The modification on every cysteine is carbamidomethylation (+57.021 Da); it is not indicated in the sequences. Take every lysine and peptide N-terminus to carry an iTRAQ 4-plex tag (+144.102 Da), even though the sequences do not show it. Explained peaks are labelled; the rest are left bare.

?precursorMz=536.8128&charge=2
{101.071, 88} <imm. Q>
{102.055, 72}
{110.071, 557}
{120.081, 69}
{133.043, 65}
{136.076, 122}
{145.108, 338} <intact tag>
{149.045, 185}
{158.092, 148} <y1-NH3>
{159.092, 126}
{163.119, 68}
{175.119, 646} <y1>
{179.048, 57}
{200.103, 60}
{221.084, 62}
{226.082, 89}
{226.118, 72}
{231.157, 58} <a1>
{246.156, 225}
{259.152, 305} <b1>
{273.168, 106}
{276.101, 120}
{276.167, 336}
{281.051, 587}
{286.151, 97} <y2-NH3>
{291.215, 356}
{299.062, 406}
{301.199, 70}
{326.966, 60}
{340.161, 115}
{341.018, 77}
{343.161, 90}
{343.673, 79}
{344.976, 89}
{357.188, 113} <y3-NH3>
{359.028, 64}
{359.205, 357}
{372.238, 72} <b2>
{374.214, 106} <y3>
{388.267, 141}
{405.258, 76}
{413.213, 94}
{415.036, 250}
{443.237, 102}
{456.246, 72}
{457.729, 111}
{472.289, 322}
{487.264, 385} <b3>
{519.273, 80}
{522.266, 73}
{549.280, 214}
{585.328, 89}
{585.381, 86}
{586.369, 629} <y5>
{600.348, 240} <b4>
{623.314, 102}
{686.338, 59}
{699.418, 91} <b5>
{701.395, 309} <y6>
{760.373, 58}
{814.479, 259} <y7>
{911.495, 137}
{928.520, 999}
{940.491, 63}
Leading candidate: NIDLVAQR, 99%
Mods: only the fixed ones
Precursor error: -4.5 ppm
Share of listed intensity explained: 33%
Cleavages seen: 6 of 7
Protein match: Vesicle-associated membrane protein 7 (Vamp7, P70280)
Organism: Mus musculus
Observed mass: 1071.611 Da
Order taken from the database: A6-Q7

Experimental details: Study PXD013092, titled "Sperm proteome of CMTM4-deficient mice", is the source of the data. The sample was obtained from Mus musculus. Experimental condition: material: sperm; itraq mix: Cmtm4 knockout and wild type. Enzyme: trypsin. The peptides were measured on Q Exactive.